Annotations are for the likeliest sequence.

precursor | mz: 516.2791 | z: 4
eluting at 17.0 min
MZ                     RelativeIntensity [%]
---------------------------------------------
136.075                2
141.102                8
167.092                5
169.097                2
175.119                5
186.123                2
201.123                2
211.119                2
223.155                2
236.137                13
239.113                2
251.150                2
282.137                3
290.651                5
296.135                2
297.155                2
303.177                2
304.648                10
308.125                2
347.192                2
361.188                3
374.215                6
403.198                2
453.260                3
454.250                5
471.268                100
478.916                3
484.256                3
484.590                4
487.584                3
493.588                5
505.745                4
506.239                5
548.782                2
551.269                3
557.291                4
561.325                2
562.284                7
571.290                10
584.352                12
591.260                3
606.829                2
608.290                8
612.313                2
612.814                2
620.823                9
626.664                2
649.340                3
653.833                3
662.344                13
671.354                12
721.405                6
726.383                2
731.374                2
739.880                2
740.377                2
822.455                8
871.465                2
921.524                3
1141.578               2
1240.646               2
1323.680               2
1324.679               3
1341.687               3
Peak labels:
* 175.119 = y1
* 303.177 = y3
* 374.215 = y4
* 471.268 = y5
* 236.137 = y5 2+
* 584.352 = y6
* 721.405 = y7
* 822.455 = y8
* 921.524 = y9
* 561.325 = y11 2+
* 186.123 = b1
* 608.290 = b5
* 304.648 = b5 2+
* 361.188 = b6 2+
* 1141.578 = b10
* 571.290 = b10 2+
* 1240.646 = b11
* 620.823 = b11 2+
* 1341.687 = b12
* 671.354 = b12 2+
* 739.880 = b13 2+
* 493.588 = b13 3+
* 591.260 = b5-NH3
* 296.135 = b5-NH3 2+
* 505.745 = b9-H2O 2+
* 506.239 = b9-NH3 2+
* 562.284 = b10-H2O 2+
* 612.313 = b11-NH3 2+
* 1323.680 = b12-H2O
* 1324.679 = b12-NH3
* 662.344 = b12-H2O 2+
* 871.465 = b16-H2O 2+
* 141.102 = PA-CO internal
* 169.097 = PA internal
* 201.123 = SL internal
* 211.119 = TH-CO internal
* 223.155 = HL-CO internal
* 239.113 = TH internal
* 251.150 = HL internal
* 297.155 = PAGA internal
* 308.125 = GYS internal
* 136.075 = immonium Y
* 612.814 = b11-NH3 2+ iso1
* 740.377 = b13 2+ iso1
Call: [Carbamidomethyl]-KGNNHLGYSLVTHIPAGAR
Match confidence: 0.40
Also possible: K[Carbamidomethyl]GNNHLGYSLVTHIPAGAR (prob. 0.20); KGNNH[Carbamidomethyl]LGYSLVTHIPAGAR (prob. 0.15)
Positional isomers that this scan does not fully resolve.

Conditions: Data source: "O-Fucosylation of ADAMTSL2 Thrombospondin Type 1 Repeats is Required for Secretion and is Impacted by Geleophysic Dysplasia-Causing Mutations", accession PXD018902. Sample from Mus musculus. Conditions of this sample: strain: HEK293T (expression host); material: purified recombinant ADAMTSL2-Myc-6xHis protein. Protease: trypsin. Fragmentation by HCD; spectra measured on Q Exactive.